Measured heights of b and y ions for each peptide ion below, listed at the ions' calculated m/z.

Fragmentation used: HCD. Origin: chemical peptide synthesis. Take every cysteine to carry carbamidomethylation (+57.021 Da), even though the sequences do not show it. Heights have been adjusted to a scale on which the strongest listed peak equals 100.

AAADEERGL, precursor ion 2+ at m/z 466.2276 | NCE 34
132.102	9	y1
143.081	66	b2
189.123	3	y2
214.119	7	b3
329.146	4	b4
345.224	6	y3
430.709	2	y8++
474.267	25	y4
603.310	46	y5
718.337	67	y6
789.374	100	y7
860.411	12	y8

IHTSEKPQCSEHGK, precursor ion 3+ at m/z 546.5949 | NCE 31
147.113	9	y1
204.134	16	y2
251.150	70	b2
341.193	7	y3
352.198	8	b3
471.709	9	y8++
535.756	7	y9++
541.258	30	b9++
557.268	3	y5
600.277	3	y10++
643.793	17	y11++
649.296	3	b11++
694.317	100	y12++
717.298	9	y6
746.336	5	b13++
762.847	6	y13++
845.357	4	y7
942.410	35	y8

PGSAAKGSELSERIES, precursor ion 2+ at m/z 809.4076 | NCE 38
155.081	31	b2
242.114	53	b3
313.151	35	b4
348.177	1	y3
384.188	18	b5
504.278	14	y4
512.283	6	b6
569.304	3	b7
617.817	8	y11++
633.320	5	y5
635.823	4	b13++
653.336	2	y12++
720.352	14	y6
732.370	2	y14++
756.886	3	b15++
760.881	3	y15++
785.379	2	b9
833.436	17	y7
898.463	1	b10
962.479	10	y8
1049.511	17	y9
1106.532	100	y10
1234.627	34	y11
1305.664	19	y12
1376.702	4	y13
1463.734	2	y14
1520.755	4	y15

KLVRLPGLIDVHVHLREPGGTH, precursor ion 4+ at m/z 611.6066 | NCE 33
156.077	100	y1
242.186	2	b2
257.124	4	y2
305.724	1	b5++
314.146	3	y3
371.167	1	y4
382.761	6	b7++
413.883	15	y11+++
433.728	4	y8++
439.303	13	b8++
446.906	17	y12+++
468.220	11	y5
485.248	5	y13+++
495.845	5	b9++
497.356	2	b4
502.257	18	y9++
522.943	7	y14+++
551.791	22	y10++
553.358	15	b10++
597.263	2	y6
602.892	4	b11++
610.440	2	b5
611.995	3	y17+++
620.321	24	y11++
669.855	19	y12++
671.422	6	b12++
701.724	3	y19+++
710.760	1	b19+++
720.956	3	b13++
727.368	25	y13++
729.767	5	b20+++
734.747	19	y20+++
753.364	4	y7
763.450	5	b21+++
764.514	5	b7
772.441	27	y21+++
783.910	13	y14++
866.448	9	y8
868.963	2	y16++
877.598	14	b8
917.490	2	y17++
1003.507	14	y9
1094.147	1	b20++
1102.575	4	y10
1105.709	10	b10
1204.778	2	b11

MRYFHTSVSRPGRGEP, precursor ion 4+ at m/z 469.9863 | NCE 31
288.149	5	b2
299.644	2	b4++
368.173	41	b5++
384.709	7	y7++
418.697	22	b6++
427.222	7	y12+++
428.225	24	y8++
451.212	7	b3
458.236	15	y4
462.213	7	b7++
473.903	5	b12+++
477.759	37	y9++
521.275	90	y10++
530.599	12	y14+++
555.263	5	b9++
571.799	100	y11++
582.633	24	y15+++
598.281	46	b4
640.329	5	y12++
735.340	15	b5

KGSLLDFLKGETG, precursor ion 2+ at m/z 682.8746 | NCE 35
177.087	68	y2
186.124	28	b2
273.156	19	b3
306.130	4	y3
363.151	4	y4
386.240	32	b4
491.246	96	y5
499.324	40	b5
530.313	26	b10++
594.835	43	b11++
604.330	28	y6
614.351	55	b6
645.359	15	b12++
751.398	30	y7
761.419	51	b7
866.425	30	y8
874.503	100	b8
979.509	21	y9
1002.598	23	b9
1059.620	9	b10
1092.594	4	y10
1179.626	6	y11
1188.662	6	b11
1236.647	15	y12

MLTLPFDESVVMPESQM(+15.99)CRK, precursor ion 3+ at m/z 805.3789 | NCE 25
147.113	1	y1
245.132	9	b2
346.180	18	b3
459.264	4	b4
641.291	2	y10++
798.863	3	y13++
856.376	2	y14++
929.910	3	y15++
947.454	2	b8
978.437	100	y16++
1034.979	7	y17++
1051.466	7	y8
1085.502	21	y18++
1142.045	3	y19++
1182.506	3	y9
1281.575	2	y10

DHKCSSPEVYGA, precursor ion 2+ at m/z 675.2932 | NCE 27
147.076	10	y2
253.093	23	b2
310.140	72	y3
381.188	5	b3
406.671	2	b7++
409.208	6	y4
471.193	38	b8++
520.727	100	b9++
541.219	5	b4
602.259	65	b10++
617.780	5	y11++
628.251	6	b5
630.769	24	b11++
635.304	15	y6
715.283	16	b6
722.336	2	y7
941.378	19	b8
1040.447	54	b9
1097.493	8	y10
1203.510	4	b10

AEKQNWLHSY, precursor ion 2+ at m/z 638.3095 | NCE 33
182.081	64	y1
201.087	22	b2
269.113	54	y2
329.182	10	b3
406.172	100	y3
457.241	30	b4
504.257	16	b8++
519.256	30	y4
538.270	58	y8++
547.773	20	b9++
571.283	8	b5
705.336	20	y5
757.363	12	b6
819.378	46	y6
870.447	32	b7
1007.506	14	b8
1075.532	26	y8

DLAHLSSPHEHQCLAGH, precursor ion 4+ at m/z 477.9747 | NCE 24
156.077	38	y1
213.098	7	y2
229.118	23	b2
284.135	14	y3
343.158	19	y6++
395.845	16	y10+++
397.219	12	y4
437.214	6	b4
451.550	16	b12+++
476.209	6	y8++
491.561	11	y13+++
504.893	11	b13+++
537.248	58	y14+++
544.738	14	y9++
550.298	5	b5
557.250	9	y5
560.927	100	y15+++
593.265	17	y10++
612.791	31	b11++
636.781	8	y11++
680.297	14	y12++
736.839	21	y13++